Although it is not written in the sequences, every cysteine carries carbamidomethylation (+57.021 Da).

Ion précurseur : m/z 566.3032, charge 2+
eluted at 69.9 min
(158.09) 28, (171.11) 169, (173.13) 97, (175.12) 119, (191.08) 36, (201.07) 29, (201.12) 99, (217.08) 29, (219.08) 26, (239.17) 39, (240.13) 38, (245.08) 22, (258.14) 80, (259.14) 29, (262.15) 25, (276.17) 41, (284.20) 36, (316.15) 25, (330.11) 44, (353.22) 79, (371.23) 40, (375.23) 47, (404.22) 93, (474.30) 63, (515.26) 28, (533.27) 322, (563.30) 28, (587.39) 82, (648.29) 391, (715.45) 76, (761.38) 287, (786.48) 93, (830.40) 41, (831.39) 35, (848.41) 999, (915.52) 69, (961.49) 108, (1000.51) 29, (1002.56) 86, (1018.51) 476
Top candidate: IGISLDEQTR - 99%
PTMs: none
Formula: C47H82N14O18
Monoisotopic mass: 1130.5932 Da
Mass error: -1.2 ppm
Matched intensity: 83%
Backbone bonds with an ion: 9 of 9
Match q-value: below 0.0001
Protein match: Glycine dehydrogenase (decarboxylating) (gcvP, Q5LLG8)
Position in protein: 421-430
What each peak is:
175.12	y(1)
276.17	y(2)
404.22	y(3)
533.27	y(4)
648.29	y(5)
761.38	y(6)
848.41	y(7)
961.49	y(8)
1018.51	y(9)
171.11	b(2)
284.20	b(3)
371.23	b(4)
158.09	y(1)-17
259.14	y(2)-17
515.26	y(4)-18
830.40	y(7)-18
831.39	y(7)-17
1000.51	y(9)-18
353.22	b(4)-18
173.13	int IS-28
201.12	int IS
217.08	int DE-28
240.13	int GIS-18
245.08	int DE
258.14	int GIS
316.15	int SLD

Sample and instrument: The study covers Alteromonas macleodii and Ruegeria pomeroyi DSS-3. The sample: strain: DSS-3; material: cells; medium: acetate. Enzymatic digestion was performed using trypsin. The mass spectrometer was Orbitrap Fusion.